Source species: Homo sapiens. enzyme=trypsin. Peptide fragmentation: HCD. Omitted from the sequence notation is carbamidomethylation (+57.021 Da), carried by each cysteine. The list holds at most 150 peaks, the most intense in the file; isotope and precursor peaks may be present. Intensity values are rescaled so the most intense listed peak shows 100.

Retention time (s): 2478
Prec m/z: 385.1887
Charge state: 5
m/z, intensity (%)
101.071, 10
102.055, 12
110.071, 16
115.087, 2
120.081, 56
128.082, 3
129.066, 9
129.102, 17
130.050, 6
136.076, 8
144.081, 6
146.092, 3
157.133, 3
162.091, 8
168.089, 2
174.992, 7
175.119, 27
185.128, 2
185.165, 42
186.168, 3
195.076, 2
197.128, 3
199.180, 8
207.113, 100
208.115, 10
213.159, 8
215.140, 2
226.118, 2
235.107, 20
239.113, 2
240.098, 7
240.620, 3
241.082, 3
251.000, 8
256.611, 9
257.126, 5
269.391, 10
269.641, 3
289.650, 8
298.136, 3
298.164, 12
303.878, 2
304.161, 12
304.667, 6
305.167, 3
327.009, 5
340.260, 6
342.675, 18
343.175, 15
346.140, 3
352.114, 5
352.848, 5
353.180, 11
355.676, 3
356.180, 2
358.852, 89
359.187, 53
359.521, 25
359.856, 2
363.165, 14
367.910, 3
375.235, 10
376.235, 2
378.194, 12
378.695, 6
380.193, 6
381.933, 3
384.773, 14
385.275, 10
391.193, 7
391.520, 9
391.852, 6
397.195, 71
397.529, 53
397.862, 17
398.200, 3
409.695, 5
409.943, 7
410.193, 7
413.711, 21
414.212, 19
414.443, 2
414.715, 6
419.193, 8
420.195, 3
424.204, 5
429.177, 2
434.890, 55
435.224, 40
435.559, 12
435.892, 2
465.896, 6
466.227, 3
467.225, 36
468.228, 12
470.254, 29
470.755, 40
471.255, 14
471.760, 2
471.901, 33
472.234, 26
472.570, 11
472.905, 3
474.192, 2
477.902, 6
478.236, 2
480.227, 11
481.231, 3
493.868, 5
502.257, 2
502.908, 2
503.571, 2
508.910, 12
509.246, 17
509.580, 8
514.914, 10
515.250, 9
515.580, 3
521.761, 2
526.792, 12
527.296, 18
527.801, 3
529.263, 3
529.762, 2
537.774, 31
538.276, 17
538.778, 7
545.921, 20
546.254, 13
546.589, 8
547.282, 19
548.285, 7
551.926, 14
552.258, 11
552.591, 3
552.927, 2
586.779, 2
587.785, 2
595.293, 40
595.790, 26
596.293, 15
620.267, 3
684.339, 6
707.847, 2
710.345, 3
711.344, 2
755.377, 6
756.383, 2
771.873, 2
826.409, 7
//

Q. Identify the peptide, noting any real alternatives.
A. SFQQELDARHDKYER (99%)

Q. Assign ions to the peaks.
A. imm. Q at 101.071; imm. E at 102.055; imm. H at 110.071; imm. F at 120.081; imm. Y at 136.076; y1 at 175.119; a2 at 207.113; a2+i at 208.115; b2 at 235.107; internal QQ at 257.126; y4-NH3^2 at 289.650; y4^2 at 298.164; y2 at 304.161; y2+i at 305.167; b3-NH3 at 346.140; y5^2 at 355.676; y5^2+i at 356.180; y8^3 at 358.852; y8^3+i at 359.187; y8^3+2i at 359.521; y8^3+3i at 359.856; b3 at 363.165; y9^3 at 397.195; y9^3+i at 397.529; y9^3+2i at 397.862; y9^3+3i at 398.200; y6^2 at 424.204; y10^3 at 434.890; y10^3+i at 435.224; y10^3+2i at 435.559; y10^3+3i at 435.892; y3 at 467.225; y3+i at 468.228; y11^3 at 477.902; y11^3+i at 478.236; internal DARH at 480.227; precursor^4 at 481.231; y7^2 at 502.257; y8^2 at 537.774; y8^2+i at 538.276; y8^2+2i at 538.778; y9-NH3^2 at 586.779; y9^2 at 595.293; y9^2+i at 595.790; y9^2+2i at 596.293; b5 at 620.267; y5 at 710.345; y5+i at 711.344; y12-NH3^2 at 771.873

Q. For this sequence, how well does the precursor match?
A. The m/z should be 385.1888 in theory, so the error is -0.4 ppm.

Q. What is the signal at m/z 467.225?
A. Peak m/z 467.225 -> y3: the last 3 residues (YER), charge 1+.